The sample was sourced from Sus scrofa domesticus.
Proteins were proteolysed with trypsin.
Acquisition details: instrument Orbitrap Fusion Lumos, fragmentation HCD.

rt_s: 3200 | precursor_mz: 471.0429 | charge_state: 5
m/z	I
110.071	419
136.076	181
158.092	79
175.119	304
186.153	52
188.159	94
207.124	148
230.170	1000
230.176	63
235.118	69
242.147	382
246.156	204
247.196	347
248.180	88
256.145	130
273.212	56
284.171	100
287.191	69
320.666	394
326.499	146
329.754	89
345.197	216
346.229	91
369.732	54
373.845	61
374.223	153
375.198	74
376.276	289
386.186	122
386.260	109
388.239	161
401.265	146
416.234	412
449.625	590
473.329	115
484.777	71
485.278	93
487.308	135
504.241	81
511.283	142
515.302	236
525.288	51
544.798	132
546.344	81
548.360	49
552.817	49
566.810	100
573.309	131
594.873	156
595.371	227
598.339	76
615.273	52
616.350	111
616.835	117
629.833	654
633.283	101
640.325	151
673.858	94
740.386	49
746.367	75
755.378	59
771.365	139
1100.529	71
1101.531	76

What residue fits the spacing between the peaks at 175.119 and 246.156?
The gap amounts to 71.037; the matching residue is alanine (A) at residue mass 71.037.

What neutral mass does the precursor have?
Neutral mass = 5 × (m/z − 1.00728) = 2350.178 Da.

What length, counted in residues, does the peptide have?
The peptide is 16 residues long.

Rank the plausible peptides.
[TMT6plex]-GSHEMPHNEK[TMT6plex]IEEEAR
Match probability: 99%

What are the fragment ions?
175.119 y1 | 246.156 y2 | 375.198 y3 | 504.241 y4 | 633.283 y5 | 746.367 y6 | 616.835 y8(2+) | 673.858 y9(2+) | 287.191 b1 | 374.223 b2 | 511.283 b3 | 256.145 b3(2+) | 640.325 b4 | 320.666 b4(2+) | 771.365 b5 | 386.186 b5(2+) | 373.845 b8(3+) | 158.092 y1-NH3 | 615.273 y5-H2O | 346.229 a2 | 110.071 imm H | 230.170 tag ion

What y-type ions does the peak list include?
y1, y2, y3, y4, y5, y6, y8 and y9.

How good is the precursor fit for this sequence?
The calculated m/z equals 471.0421; accordingly, the error equals +1.7 ppm.

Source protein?
Caldesmon 1 (CALD1, A0A8D0S0Y4), residues 316 to 331 (other genes whose proteins hold it: 12).